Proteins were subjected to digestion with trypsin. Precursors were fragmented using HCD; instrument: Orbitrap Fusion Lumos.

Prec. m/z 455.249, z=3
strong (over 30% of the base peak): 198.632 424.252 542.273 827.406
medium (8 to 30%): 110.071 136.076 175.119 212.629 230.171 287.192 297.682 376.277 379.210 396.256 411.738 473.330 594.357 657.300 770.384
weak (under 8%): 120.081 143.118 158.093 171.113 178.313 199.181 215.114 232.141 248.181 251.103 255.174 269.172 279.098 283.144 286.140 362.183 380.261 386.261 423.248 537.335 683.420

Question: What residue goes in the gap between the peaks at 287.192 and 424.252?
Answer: Peak-to-peak difference 137.060; matches histidine (H), residue mass 137.059.

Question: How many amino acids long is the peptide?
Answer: Length: 10 residues.

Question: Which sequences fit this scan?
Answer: (tmt)-GHIGLDYFGR
Posterior probability: 0.99
Alternatives: none

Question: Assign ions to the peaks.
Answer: 175.119 -> y1 +R, 232.141 -> y2 +G, 379.210 -> y3 +F, 542.273 -> y4 +Y, 657.300 -> y5 +D, 770.384 -> y6 +L, 827.406 -> y7 +G, 287.192 -> b1 +(tmt)-G, 424.252 -> b2 +H, 212.629 -> b2++, 537.335 -> b3 +I, 269.172 -> b3++, 594.357 -> b4 +G, 297.682 -> b4++, 411.738 -> b6++ +LD, 158.093 -> y1-NH3, 215.114 -> y2-NH3, 362.183 -> y3-NH3, 396.256 -> a2, 143.118 -> internal IG-CO, 171.113 -> internal IG, 251.103 -> internal DY-CO, 279.098 -> internal DY, 286.140 -> internal GLD, 110.071 -> imm H, 120.081 -> imm F, 136.076 -> imm Y, 230.171 -> tag ion

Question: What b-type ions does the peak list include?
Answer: b1, b2, b3, b4 and b6.